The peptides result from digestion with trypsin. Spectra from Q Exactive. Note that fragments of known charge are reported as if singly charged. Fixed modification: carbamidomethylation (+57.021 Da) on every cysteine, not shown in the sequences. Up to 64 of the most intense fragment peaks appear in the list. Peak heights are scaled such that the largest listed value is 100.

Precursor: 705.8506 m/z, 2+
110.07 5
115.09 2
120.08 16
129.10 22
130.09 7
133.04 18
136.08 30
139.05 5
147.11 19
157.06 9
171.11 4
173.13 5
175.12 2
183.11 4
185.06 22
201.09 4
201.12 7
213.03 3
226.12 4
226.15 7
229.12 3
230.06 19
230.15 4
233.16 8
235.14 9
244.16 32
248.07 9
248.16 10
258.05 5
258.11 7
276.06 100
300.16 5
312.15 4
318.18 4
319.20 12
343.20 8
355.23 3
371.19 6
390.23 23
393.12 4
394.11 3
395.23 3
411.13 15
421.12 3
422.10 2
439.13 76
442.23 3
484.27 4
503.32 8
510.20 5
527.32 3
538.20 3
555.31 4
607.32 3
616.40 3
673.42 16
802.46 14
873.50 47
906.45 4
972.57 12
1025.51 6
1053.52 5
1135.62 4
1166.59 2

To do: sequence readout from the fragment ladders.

Charge 2+ and m/z 705.8506 put the neutral mass of the precursor at 1409.687 Da.

y ions, from the C-terminus, starting at water plus a proton (19.018):
y1 147.11: +128.09 = K
y2 248.16: +101.05 = T
y3 319.20: +71.04 = A
y4 390.23: +71.03 = A
y5 503.32: +113.09 = L/I
y6 616.40: +113.08 = L/I
y7 673.42: +57.02 = G
y8 802.46: +129.04 = E
y9 873.50: +71.04 = A
y10 972.57: +99.07 = V
Final y -> MH+: 438.12 = an unresolved gap

The b-ion series, read from the N-terminus, with a start of 1.007 (one proton):
b2 276.06: +275.05 = perhaps C(+57.02) + D (order unknown)
b3 439.13: +163.07 = Y
b4 538.20: +99.07 = V

Reading, N- to C-terminus: {275.05}YVAEGLLAATK (unresolved stretches are given as masses). I and L are not distinguished.

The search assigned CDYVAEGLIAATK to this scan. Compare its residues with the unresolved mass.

Gap 275.05 -> C[Carbamidomethyl]D (275.058)
The whole peptide comes to 1409.686 Da, against 1409.687 measured.

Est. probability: 99%
Fragment ions: 129.10 y1-H2O, 130.09 y1-NH3, 133.04 a1, 136.08 Imm-Y, 147.11 y1, 171.11 internal VA, 201.09 internal AE, 230.15 y2-H2O, 248.07 a2, 248.16 y2, 258.05 b2-H2O, 258.11 internal AEG, 276.06 b2, 300.16 internal VAE, 319.20 y3, 355.23 internal GLIA, 371.19 internal AEGL, 390.23 y4, 411.13 a3, 421.12 b3-H2O, 439.13 b3, 503.32 y5, 510.20 a4, 538.20 b4, 616.40 y6, 673.42 y7, 802.46 y8, 873.50 y9, 972.57 y10